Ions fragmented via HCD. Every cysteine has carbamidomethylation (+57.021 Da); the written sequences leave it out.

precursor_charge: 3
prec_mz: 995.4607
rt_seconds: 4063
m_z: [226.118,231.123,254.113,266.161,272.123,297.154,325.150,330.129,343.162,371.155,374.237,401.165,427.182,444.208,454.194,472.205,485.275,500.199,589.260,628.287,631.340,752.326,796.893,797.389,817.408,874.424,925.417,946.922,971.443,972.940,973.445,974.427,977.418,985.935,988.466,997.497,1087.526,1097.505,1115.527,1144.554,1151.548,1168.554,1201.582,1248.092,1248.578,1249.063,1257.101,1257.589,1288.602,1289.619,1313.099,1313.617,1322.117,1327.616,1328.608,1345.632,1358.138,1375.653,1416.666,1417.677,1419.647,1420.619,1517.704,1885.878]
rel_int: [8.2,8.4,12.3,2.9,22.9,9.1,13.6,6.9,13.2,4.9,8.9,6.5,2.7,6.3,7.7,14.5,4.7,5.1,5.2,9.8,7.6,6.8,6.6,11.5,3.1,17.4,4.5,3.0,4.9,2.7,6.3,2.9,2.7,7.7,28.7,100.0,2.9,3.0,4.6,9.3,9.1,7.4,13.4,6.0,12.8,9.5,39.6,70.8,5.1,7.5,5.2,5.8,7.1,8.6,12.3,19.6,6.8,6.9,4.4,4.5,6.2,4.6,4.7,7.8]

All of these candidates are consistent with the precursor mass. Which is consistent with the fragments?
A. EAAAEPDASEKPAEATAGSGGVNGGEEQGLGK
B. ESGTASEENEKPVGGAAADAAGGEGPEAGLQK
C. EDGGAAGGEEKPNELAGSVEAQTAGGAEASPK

A; EAAAEPDASEKPAEATAGSGGVNGGEEQGLGK. Count of matched b and y ions: 19 for A, 1 for B and 4 for C.

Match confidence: very high, 99%
Matched peaks: 254.11 = b3-H2O | 272.12 = b3 | 325.15 = b4-H2O | 343.16 = b4 | 371.16 = internal PDAS | 374.24 = y4 | 444.21 = a5 | 454.19 = b5-H2O | 472.21 = b5 | 485.28 = y5-NH3 | 500.20 = internal PDASE | 631.34 = y6 | 817.41 = y8 | 874.42 = y9 | 971.44 = y10-NH3 | 988.47 = y10 | 1087.53 = y11 | 1115.53 = y24 2+ | 1144.55 = y12 | 1201.58 = y13 | 1248.09 = y27-H2O 2+ | 1248.58 = y27-NH3 2+ | 1257.10 = y27 2+ | 1288.60 = y14 | 1313.10 = y28-NH3 2+ | 1327.62 = y15-H2O | 1328.61 = y15-NH3 | 1345.63 = y15 | 1416.67 = y16 | 1417.68 = y16 isotope | 1419.65 = b31 2+ | 1517.70 = y17 | 1885.88 = y21